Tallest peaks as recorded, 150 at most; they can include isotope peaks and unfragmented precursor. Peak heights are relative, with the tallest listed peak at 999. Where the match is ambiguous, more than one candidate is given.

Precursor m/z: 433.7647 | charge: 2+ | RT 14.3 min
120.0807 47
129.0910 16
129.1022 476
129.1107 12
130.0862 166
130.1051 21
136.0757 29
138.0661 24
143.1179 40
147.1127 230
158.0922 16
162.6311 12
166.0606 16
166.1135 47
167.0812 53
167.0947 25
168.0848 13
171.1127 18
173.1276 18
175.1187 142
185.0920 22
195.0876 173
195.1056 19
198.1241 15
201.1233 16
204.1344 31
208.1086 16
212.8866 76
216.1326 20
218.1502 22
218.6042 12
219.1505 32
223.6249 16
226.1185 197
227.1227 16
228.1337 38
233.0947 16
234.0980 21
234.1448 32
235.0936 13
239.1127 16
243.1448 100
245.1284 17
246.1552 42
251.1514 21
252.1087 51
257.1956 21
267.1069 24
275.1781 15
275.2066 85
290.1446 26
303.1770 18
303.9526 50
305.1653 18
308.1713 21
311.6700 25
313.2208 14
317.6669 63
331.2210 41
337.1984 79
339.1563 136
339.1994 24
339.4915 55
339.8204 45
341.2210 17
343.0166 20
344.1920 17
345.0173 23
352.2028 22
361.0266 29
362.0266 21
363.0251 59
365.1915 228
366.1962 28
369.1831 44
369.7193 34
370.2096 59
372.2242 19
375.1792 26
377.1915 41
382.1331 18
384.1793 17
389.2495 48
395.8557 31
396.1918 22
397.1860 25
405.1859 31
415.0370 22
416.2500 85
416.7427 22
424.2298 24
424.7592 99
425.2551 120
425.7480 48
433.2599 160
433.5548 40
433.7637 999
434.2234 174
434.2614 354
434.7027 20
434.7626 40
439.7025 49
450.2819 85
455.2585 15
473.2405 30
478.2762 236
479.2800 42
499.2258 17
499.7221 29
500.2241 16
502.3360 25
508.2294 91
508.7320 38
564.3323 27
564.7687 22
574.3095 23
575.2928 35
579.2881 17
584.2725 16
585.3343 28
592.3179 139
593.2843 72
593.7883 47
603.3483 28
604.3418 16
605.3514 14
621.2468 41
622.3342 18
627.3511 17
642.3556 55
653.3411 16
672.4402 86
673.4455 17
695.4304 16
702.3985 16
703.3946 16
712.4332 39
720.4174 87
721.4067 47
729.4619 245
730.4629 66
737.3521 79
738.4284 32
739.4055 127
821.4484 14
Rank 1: HINLNKK - 0.40; HINNLKK - 0.35
These differ by one swap of neighbours.
Measured neutral mass: 865.515 Da
Fragment annotation (top candidate): y1+ (147.11), y2+ (275.21), y3+ (389.25), y4+ (502.34), y6+ (729.46), b2+ (251.15), b3+ (365.19), b4+ (478.28), b5+ (592.32), b6+ (720.42), y1-H2O+ (129.10), y1-NH3+ (130.09), y2-H2O+ (257.20), y3-NH3+ (372.22), y6-NH3+ (712.43), b5-H2O+ (574.31), b5-NH3+ (575.29), b6-H2O+ (702.40), b6-NH3+ (703.39), b6-NH3++ (352.20), a3+ (337.20), a4+ (450.28), p-H2O++ (424.76), p-NH3++ (425.26), p++ (433.76), INLN internal (455.26), y1-H2O+ isotope (130.11), b3+ isotope (366.20), p++ isotope (434.26), p++ 2nd isotope (434.76), b4+ isotope (479.28), y6+ isotope (730.46)

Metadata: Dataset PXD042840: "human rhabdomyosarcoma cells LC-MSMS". The biological source of the sample is Homo sapiens. Sample details: strain: RD cell line; EV-A71 strain H; material: cells; medium: DMEM with 2% FBS; treatment: EV-A71 infection + vehicle (PBS); dose: MOI 0.01; time: 24 h. Proteins were subjected to digestion with trypsin. How were the spectra acquired? On Q Exactive HF, using HCD.